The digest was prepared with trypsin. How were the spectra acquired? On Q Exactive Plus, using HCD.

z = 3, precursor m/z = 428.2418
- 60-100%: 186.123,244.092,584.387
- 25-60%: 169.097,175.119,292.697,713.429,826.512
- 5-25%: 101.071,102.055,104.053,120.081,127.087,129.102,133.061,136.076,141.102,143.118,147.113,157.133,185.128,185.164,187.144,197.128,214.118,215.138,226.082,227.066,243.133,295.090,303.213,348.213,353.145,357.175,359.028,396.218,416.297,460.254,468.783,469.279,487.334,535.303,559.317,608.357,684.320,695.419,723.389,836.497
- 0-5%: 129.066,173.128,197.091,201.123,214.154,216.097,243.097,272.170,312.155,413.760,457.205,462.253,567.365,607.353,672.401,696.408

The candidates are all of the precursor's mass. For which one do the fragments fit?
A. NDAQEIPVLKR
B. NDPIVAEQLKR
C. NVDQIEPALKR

Candidate C: NVDQIEPALKR.

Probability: 0.99
Peak assignments: immonium Q 101.071, immonium E 102.055, int. PA-28 141.102, int. AL-28 157.133, int. PA 169.097, y1 175.119, int. AL 185.128, a2 186.123, b2-17 197.091, b2 214.118, int. IE-28 215.138, int. DQ-28 216.097, int. IE 243.133, int. DQ 244.092, y5^2+ 292.697, y2 303.213, y6-18^2+ 348.213, int. DQI 357.175, y7^2+ 413.760, y3 416.297, b4 457.205, y8-18^2+ 468.783, y8-17^2+ 469.279, y4 487.334, y9^2+ 535.303, y5-17 567.365, y5 584.387, y6-18 695.419, y6-17 696.408, y6 713.429, y7 826.512